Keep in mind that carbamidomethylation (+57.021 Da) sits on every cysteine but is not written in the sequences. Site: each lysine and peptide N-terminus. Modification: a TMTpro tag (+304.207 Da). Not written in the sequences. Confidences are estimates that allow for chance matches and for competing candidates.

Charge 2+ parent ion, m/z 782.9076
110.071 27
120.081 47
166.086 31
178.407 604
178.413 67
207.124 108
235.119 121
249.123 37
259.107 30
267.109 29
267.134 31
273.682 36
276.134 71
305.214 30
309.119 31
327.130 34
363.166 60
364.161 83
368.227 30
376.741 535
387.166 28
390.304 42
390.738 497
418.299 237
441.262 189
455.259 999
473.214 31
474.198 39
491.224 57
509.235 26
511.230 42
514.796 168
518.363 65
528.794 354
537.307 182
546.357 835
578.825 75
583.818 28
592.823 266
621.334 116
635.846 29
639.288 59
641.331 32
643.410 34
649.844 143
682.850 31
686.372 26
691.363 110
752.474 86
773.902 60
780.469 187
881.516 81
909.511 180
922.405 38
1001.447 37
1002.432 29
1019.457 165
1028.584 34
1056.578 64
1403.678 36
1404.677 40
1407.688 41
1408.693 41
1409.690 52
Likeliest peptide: LQPHEFQGGTF (prob. 0.99)
Modified residues: only the fixed ones
Calculated monoisotopic mass: 1563.8006 Da
Bond coverage: 10 of 10
Specificity: one end was not made by the enzyme
Residues whose order the peaks leave open: none
What each peak is: 110.071 [imm(H)] | 120.081 [imm(F)] | 166.086 [y1] | 207.124 [int(PH-28)] | 235.119 [int(PH)] | 249.123 [y2-18] | 267.109 [int(HE)] | 267.134 [y2] | 276.134 [int(FQ)] | 305.214 [cleaved tag] | 363.166 [y4-18] | 364.161 [int(PHE)] | 390.304 [a1] | 418.299 [b1] | 455.259 [b5^2] | 491.224 [y5-18] | 509.235 [y5] | 511.230 [int(PHEF)] | 518.363 [a2] | 528.794 [b6^2] | 546.357 [b2] | 583.818 [b7-18^2] | 592.823 [b7^2] | 621.334 [b8^2] | 639.288 [int(PHEFQ)] | 641.331 [b9-17^2] | 643.410 [b3] | 649.844 [b9^2] | 691.363 [b10-18^2] | 752.474 [a4] | 773.902 [p-18^2] | 780.469 [b4] | 881.516 [a5] | 909.511 [b5] | 922.405 [y8] | 1001.447 [y9-18] | 1002.432 [y9-17] | 1019.457 [y9] | 1028.584 [a6] | 1056.578 [b6]

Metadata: In terms of species, the sample is from Homo sapiens. For digestion, trypsin was used. Data were collected with HCD fragmentation on Orbitrap Fusion Lumos.